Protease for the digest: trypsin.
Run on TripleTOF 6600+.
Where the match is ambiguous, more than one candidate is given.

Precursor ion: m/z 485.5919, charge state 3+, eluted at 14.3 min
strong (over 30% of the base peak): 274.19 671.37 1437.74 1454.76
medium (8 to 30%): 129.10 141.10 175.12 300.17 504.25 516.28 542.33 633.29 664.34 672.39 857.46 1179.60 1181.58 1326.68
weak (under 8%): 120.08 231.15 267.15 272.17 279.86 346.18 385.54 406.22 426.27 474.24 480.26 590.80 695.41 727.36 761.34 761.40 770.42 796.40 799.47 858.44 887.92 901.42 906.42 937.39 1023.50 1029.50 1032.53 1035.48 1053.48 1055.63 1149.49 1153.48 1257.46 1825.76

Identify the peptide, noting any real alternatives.
KFFGLTKEDDVR - 0.99

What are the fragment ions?
175.12	y1
274.19	y2
504.25	y4
633.29	y5
1032.53	y9
1179.60	y10
1326.68	y11
480.26	b4
1181.58	b10
406.22	b3-NH3
1454.76	prec
120.08	Imm-F

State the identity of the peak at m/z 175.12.
That peak, m/z 175.12, is y1: the last residue (R), charge 1+.

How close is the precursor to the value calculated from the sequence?
The theoretical value, m/z 485.5928, yields a relative error of -1.8 ppm.

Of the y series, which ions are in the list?
y1, y2, y4, y5, y9, y10 and y11.